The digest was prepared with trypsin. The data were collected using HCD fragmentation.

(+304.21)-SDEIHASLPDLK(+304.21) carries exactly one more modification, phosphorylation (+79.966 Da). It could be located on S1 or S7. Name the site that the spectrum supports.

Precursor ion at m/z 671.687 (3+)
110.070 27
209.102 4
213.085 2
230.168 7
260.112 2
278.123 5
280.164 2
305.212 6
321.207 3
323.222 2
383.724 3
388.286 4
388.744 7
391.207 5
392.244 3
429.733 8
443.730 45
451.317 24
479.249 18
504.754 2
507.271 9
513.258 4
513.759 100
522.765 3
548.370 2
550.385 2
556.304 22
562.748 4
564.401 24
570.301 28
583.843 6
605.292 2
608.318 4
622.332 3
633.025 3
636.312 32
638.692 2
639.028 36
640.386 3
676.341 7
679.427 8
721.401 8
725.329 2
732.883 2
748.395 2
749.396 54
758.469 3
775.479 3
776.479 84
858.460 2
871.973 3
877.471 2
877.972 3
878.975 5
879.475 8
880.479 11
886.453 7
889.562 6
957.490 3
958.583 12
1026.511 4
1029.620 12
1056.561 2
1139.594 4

The ion evidence from b5^2 at 443.730, b3 at 636.312 and b4 at 749.396 matches a modified S7 and not a modification on S1. The position is S7, as in (+304.21)-SDEIHAS(+79.97)LPDLK(+304.21).

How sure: 0.99
Fragment ions: 110.070 is immonium H | 209.102 is internal HA | 213.085 is internal PD | 305.212 is cleaved tag | 388.744 is y4^2 | 392.244 is b1 | 443.730 is b5^2 | 451.317 is y1 | 479.249 is b6^2 | 507.271 is b2 | 513.759 is b7-H3PO4^2 | 562.748 is b7^2 | 564.401 is y2 | 570.301 is b8-H3PO4^2 | 583.843 is y8-H3PO4^2 | 608.318 is a3 | 636.312 is b3 | 639.028 is parent-H3PO4^3 | 640.386 is y9-H3PO4^2 | 676.341 is b10-H3PO4^2 | 679.427 is y3 | 721.401 is a4 | 725.329 is b10^2 | 732.883 is b11-H3PO4^2 | 749.396 is b4 | 758.469 is y4-H2O | 776.479 is y4 | 858.460 is a5 | 886.453 is b5 | 889.562 is y5 | 957.490 is b6 | 958.583 is y6-H3PO4 | 1026.511 is b7-H3PO4 | 1029.620 is y7-H3PO4 | 1056.561 is y6 | 1139.594 is b8-H3PO4